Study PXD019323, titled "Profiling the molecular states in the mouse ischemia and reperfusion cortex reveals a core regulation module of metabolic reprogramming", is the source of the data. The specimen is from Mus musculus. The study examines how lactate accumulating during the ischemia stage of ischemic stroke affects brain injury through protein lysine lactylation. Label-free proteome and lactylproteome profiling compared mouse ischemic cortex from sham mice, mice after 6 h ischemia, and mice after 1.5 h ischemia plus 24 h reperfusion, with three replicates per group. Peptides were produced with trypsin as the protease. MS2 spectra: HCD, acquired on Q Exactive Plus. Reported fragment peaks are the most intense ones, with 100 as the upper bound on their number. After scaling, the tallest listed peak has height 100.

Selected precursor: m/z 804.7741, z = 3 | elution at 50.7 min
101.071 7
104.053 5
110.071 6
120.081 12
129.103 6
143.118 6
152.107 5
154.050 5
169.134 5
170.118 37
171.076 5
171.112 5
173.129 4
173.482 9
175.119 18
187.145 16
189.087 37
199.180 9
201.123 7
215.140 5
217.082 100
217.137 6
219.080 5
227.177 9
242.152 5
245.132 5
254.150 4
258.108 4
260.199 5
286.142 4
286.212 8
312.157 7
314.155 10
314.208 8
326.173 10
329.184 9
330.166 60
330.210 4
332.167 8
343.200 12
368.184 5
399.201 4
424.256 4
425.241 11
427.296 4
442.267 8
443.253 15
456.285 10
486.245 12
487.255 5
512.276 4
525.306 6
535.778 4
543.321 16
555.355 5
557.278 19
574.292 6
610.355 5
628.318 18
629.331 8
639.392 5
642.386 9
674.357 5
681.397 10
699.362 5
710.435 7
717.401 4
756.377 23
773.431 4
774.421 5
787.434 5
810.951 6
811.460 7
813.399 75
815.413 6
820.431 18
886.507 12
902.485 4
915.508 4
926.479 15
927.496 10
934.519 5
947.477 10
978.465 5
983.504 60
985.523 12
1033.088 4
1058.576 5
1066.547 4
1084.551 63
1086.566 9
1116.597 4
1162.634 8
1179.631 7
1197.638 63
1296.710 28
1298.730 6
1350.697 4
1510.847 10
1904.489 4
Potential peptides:
1. SEILMSLQK(hib)VLTGLGGAAASSHR (confidence 90%)
Formula: C103H178N30O34S
Calculated monoisotopic mass: 2411.2842 Da
Mass error: +6.7 ppm
Bond coverage: 17 of 22
Protein: HEAT repeat-containing protein 5B (Heatr5b, Q8C547)
Residues: 154-176
Protein's organism: Mus musculus
Precursor neutral mass: 2411.300 Da
Order taken from the database: S1-E2, S6-Q8, S20-H22
Identified fragments:
* 101.071 = imm Q
* 104.053 = imm M
* 110.071 = imm H
* 143.118 = internal GL-CO
* 171.112 = internal GL
* 173.129 = internal SL-CO
* 175.119 = y1
* 187.145 = internal LT-CO
* 189.087 = a2
* 199.180 = internal IL-CO
* 201.123 = internal SL
* 215.140 = internal LT
* 217.082 = b2
* 217.137 = internal LM-CO
* 219.080 = internal MS
* 227.177 = internal IL
* 242.152 = internal LQ
* 245.132 = internal LM
* 286.212 = internal K(hib)V-CO
* 312.157 = b3-H2O
* 314.155 = internal LMS-H2O
* 314.208 = internal K(hib)V
* 329.184 = internal SLQ
* 330.166 = b3
* 332.167 = internal LMS
* 343.200 = internal QK(hib)
* 425.241 = b4-H2O
* 427.296 = internal K(hib)VL
* 442.267 = internal QK(hib)V
* 443.253 = b4
* 456.285 = internal LQK(hib)
* 486.245 = y4
* 555.355 = internal LQK(hib)V
* 557.278 = y5
* 574.292 = b5
* 628.318 = y6
* 699.362 = y7
* 756.377 = y8
* 810.951 = y16-H2O²⁺
* 813.399 = y9
* 926.479 = y10
* 983.504 = y11
* 985.523 = y19²⁺
* 1066.547 = y12-H2O
* 1084.551 = y12
* 1116.597 = b9
* 1179.631 = y13-H2O
* 1197.638 = y13
* 1296.710 = y14
* 1510.847 = y15